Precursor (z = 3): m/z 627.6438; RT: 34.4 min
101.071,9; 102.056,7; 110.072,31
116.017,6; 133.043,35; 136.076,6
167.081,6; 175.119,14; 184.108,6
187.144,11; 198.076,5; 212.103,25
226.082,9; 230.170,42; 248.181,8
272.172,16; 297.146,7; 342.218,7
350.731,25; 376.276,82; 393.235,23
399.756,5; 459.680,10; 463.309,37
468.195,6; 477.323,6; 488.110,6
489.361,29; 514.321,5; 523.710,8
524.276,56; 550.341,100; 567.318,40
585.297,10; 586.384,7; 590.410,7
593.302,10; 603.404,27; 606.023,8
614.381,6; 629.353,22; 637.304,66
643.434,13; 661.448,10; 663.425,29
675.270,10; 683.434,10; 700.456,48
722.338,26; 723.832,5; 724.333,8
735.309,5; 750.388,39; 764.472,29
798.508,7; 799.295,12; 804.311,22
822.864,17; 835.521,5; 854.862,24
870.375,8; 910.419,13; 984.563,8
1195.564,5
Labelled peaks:
101.071,imm(Q)
102.056,imm(E)
136.076,imm(Y)
230.170,whole tag
376.276,y_1
393.235,b_1
463.309,y_2
524.276,b_2
550.341,y_3
663.425,y_4
675.270,b_3
764.472,y_5
804.311,b_4
Best hit: [TMT6plex]-YMC[Trioxidation]ENQATISSK[TMT6plex] (confidence 90%)
Modified residues: a TMT 6/10/11-plex tag on the N-terminus, trioxidation on C3 and a TMT 6/10/11-plex tag on K12 | Calculated monoisotopic mass: 1879.9061 Da | Precursor mass error: +1.8 ppm | Share of listed intensity explained: 38% | Bond coverage: 9 of 11 | Protein's organism: Rattus norvegicus | Residues whose order the peaks leave open: N5-A7

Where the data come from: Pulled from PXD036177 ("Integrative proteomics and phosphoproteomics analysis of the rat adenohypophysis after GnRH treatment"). The analysed material came from Rattus norvegicus. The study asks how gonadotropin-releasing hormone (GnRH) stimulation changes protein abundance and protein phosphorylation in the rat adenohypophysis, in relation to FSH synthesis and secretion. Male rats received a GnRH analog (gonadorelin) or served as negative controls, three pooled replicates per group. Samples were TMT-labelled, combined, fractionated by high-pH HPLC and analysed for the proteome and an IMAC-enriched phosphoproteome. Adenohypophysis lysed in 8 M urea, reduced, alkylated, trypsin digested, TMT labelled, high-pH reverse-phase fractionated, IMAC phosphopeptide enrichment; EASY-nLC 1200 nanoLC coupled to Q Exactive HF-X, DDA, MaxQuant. The sample: material: adenohypophysis; multiplexed conditions: negative control and GnRH (gonadorelin) treated. The proteins were cleaved with trypsin. Spectra were acquired by HCD fragmentation.